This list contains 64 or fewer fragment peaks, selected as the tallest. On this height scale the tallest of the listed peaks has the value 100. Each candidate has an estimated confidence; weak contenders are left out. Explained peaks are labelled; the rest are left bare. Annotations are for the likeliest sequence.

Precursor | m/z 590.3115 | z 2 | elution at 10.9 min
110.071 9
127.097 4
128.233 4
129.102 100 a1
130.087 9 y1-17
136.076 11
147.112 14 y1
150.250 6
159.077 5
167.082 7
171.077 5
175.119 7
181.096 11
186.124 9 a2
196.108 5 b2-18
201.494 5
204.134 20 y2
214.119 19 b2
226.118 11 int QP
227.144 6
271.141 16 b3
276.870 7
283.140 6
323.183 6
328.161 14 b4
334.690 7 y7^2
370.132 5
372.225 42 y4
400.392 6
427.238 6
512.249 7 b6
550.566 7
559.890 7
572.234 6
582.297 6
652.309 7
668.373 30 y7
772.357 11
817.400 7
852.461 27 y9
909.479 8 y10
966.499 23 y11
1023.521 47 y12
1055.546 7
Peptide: (+57.02)-VGGGPSPAQPAGK
Est. probability: 90%
Other candidates: none found
Modifications: carbamidomethylation on the N-terminus
Elemental formula: C50H82N16O17
Matched intensity: 70%
Organism: Homo sapiens
Neutral mass: 1178.608 Da
Order not fixed by the main ion series: P5-S6, P7-Q9, P10-A11

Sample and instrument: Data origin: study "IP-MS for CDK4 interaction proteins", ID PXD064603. The sample originates from Homo sapiens. Sample conditions: strain: HEK-293T; material: cells; genotype: Flag empty vector; treatment: anti-Flag immunoprecipitation; time: 48 h after transfection; extract: Flag M2-agarose pull-down, SDS-PAGE. The sample was digested using trypsin. Fragmentation: HCD; instrument: Orbitrap Fusion Lumos.